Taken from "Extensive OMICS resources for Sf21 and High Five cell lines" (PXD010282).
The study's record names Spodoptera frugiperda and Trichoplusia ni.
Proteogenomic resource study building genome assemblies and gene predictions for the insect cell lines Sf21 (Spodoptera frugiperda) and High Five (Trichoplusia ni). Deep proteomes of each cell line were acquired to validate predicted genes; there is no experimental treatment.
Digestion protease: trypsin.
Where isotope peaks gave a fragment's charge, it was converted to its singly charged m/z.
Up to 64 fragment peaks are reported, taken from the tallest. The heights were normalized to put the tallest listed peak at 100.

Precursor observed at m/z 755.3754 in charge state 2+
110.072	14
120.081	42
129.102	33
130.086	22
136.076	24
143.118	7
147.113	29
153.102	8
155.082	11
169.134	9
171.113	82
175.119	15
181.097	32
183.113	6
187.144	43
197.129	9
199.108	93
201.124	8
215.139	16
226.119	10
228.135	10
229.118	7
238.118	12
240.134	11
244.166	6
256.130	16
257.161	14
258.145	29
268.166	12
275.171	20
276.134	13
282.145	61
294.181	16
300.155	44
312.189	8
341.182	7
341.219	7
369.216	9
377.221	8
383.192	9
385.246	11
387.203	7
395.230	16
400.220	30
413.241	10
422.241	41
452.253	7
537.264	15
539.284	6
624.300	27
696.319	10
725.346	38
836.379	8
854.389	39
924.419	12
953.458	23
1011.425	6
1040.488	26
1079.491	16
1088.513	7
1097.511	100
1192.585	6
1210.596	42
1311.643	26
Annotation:
ion	m/z
y1 +K	147.113
y2 +Q	275.171
y3 +F	422.241
y4 +D	537.264
y5 +S	624.300
y6 +T	725.346
y7 +E	854.389
y8 +V	953.458
y9 +S	1040.488
y10 +G	1097.511
y11 +L	1210.596
y12 +T	1311.643
b2 +TP	199.108
b3 +T	300.155
b4 +L	413.241
b11	1088.513
y1-H2O	129.102
y1-NH3	130.086
y2-H2O	257.161
y2-NH3	258.145
y7-H2O	836.379
y10-H2O	1079.491
y11-H2O	1192.585
b2-H2O	181.097
b3-H2O	282.145
b4-H2O	395.230
b5-H2O	452.253
b6-H2O	539.284
a2	171.113
a4	385.246
internal TL-CO	187.144
internal TL-H2O	197.129
internal VE-CO	201.124
internal TL	215.139
internal VE	229.118
internal FQ	276.134
internal PTLG	369.216
imm F	120.081
Peptide candidates: {"TPTLGSVETSDFQK": "99%"}
Precursor error: +0.3 ppm | Share of listed intensity explained: 79% | Backbone bonds with an ion: 12 of 13 | Protein's organism: Spodoptera frugiperda | Neutral mass: 1508.736 Da | Order taken from the database: T1-P2